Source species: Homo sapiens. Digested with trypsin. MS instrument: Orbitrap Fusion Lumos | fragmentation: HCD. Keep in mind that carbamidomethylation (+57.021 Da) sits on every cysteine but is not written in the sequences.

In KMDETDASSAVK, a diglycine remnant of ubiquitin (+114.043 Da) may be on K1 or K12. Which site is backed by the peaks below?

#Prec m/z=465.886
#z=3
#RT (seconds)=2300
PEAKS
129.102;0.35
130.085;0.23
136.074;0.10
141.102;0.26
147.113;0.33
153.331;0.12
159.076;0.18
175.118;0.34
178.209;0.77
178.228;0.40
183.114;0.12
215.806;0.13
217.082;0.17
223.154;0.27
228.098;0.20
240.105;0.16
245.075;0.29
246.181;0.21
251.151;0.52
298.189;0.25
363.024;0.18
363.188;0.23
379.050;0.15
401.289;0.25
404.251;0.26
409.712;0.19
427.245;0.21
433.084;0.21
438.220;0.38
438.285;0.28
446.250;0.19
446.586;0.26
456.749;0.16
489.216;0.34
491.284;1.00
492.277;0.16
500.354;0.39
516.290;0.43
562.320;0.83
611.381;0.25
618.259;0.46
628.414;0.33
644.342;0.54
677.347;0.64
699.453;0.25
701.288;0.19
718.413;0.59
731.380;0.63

The site turns out to be K1: K[GG]MDETDASSAVK. Ion evidence (y5+ at 491.284, y6+ at 562.320 and y7+ at 677.347) fits K1, not K12.

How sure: 0.99
Ions assigned:
  129.10 y1-H2O+
  130.09 y1-NH3+
  147.11 y1+
  246.18 y2+
  404.25 y4+
  489.22 b3+
  491.28 y5+
  562.32 y6+
  618.26 b4+
  677.35 y7+
  701.29 b5-H2O+